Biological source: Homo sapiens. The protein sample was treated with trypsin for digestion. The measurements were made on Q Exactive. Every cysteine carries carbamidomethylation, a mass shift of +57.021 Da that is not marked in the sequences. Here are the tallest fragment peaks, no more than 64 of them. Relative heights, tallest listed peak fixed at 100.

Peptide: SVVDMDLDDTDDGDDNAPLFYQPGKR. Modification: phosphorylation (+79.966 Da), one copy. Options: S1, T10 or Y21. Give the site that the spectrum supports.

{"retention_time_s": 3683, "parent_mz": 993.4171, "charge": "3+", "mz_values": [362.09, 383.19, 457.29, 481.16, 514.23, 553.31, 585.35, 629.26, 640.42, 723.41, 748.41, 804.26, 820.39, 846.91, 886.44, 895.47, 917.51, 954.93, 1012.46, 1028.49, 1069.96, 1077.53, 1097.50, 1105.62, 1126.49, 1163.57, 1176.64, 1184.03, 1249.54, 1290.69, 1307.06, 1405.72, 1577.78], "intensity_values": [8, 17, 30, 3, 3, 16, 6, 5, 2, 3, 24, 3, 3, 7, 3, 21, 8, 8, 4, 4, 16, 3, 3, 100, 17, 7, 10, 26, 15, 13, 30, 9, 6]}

Ion(s) y20^2+ at 1126.49, y21^2+ at 1184.03 and y23^2+ at 1307.06: match for S1, no match for T10. S1 fits y9 at 1105.62, y21^2+ at 1184.03 and y23^2+ at 1307.06; the alternative, Y21, fails to. The residue carrying it is S1: S(+79.97)VVDMDLDDTDDGDDNAPLFYQPGKR.

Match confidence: firm
Peak assignments:
| m/z | ion |
|---|---|
| 1105.62 | y9 |
| 457.29 | y4 |
| 1307.06 | y23^2+ |
| 1184.03 | y21^2+ |
| 748.41 | y6 |
| 895.47 | y7 |
| 383.19 | b4-H3PO4 |
| 1126.49 | y20^2+ |
| 553.31 | y9^2+ |
| 1069.96 | y19^2+ |
| 1249.54 | y22^2+ |
| 1290.69 | y11 |
| 1176.64 | y10 |
| 1405.72 | y12 |
| 954.93 | y17^2+ |
| 846.91 | y15^2+ |
| 1577.78 | y14 |
| 585.35 | y5 |
| 629.26 | b6-H3PO4 |
| 1012.46 | y18^2+ |
| 514.23 | b5-H3PO4 |